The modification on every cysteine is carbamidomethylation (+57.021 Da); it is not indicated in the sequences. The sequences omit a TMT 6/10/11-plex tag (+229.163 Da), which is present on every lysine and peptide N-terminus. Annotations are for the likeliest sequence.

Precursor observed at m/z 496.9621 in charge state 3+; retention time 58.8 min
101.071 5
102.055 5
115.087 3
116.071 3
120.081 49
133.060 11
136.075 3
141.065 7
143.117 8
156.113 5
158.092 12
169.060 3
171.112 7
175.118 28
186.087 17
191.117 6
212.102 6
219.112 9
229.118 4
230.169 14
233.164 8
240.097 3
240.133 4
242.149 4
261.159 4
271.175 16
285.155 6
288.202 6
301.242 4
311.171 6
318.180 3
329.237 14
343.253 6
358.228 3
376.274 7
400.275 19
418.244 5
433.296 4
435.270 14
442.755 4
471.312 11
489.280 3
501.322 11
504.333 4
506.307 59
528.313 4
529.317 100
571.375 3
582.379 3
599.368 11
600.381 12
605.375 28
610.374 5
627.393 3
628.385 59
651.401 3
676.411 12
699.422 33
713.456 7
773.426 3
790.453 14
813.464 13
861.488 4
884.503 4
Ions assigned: 175.118 y1 +R | 288.202 y2 +I | 435.270 y3 +F | 506.307 y4 +A | 605.375 y5 +V | 676.411 y6 +A | 790.453 y7 +N | 861.488 y8 +A | 329.237 b1 +V | 400.275 b2 +A | 529.317 b3 +E | 628.385 b4 +V | 699.422 b5 +A | 813.464 b6 +N | 884.503 b7 +A | 158.092 y1-17 | 271.175 y2-17 | 418.244 y3-17 | 489.280 y4-17 | 773.426 y7-17 | 610.374 b4-18 | 301.242 a1 | 501.322 a3 | 143.117 internal VA-28 | 171.112 internal VA | 186.087 internal AN | 191.117 internal AF-28 | 219.112 internal AF | 229.118 internal EV | 233.164 internal FI-28 | 242.149 internal AVA | 261.159 internal FI | 285.155 internal VAN | 318.180 internal VAF | 102.055 immonium E | 120.081 immonium F | 230.169 tag ion
First choice: VAEVANAVAFIR
Probability: 99%
Could also be: none
Molecular formula: C65[13C]4H114N17[15N]O18
Calculated monoisotopic mass: 1487.8663 Da
Explained intensity: 81%
Bond coverage: 11 of 11
From protein: ATP-binding cassette sub-family B member 10, mitochondrial (ABCB10, Q9NRK6)
Residues: 606-617

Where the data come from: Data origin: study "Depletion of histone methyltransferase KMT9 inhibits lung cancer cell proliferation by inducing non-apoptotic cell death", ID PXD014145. The specimen is from Homo sapiens. Protein cleavage by trypsin. Spectra were recorded on Q Exactive using HCD fragmentation.